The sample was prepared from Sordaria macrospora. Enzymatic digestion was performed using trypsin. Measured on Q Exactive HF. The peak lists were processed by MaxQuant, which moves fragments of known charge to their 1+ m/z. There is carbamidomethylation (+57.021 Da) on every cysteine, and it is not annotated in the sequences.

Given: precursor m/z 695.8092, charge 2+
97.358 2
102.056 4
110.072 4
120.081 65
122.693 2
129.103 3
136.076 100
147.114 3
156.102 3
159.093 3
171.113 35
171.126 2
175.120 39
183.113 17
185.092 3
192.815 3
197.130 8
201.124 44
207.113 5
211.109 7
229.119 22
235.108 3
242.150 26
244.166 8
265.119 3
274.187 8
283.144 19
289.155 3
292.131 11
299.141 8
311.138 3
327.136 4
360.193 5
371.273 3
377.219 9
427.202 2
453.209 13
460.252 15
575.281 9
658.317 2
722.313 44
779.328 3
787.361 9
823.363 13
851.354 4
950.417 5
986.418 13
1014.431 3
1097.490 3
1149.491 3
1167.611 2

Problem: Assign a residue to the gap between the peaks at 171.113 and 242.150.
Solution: Subtraction gives 71.037, which matches the residue mass of alanine (A) (71.037).

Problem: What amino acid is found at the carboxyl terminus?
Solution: Arginine, i.e. R.

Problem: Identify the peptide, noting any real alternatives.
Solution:
1. LGAYYTPGDYDR (90%)

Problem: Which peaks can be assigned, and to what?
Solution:
Y immonium	136.076
y6	722.313
y1	175.120
b2	171.113
b3	242.150
y7	823.363
y8	986.418
y3	453.209
int GAY	292.131
int YY-CO	299.141
int AY-CO	207.113
int YY	327.136
int YT	265.119
int AY	235.108
y9	1149.491

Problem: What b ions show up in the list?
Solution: b2 and b3.

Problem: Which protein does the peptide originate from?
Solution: Acyltransferase MbtK/IucB-like conserved domain-containing protein (SMACR_07440, A0A8S8ZIL9), residues 331 to 342.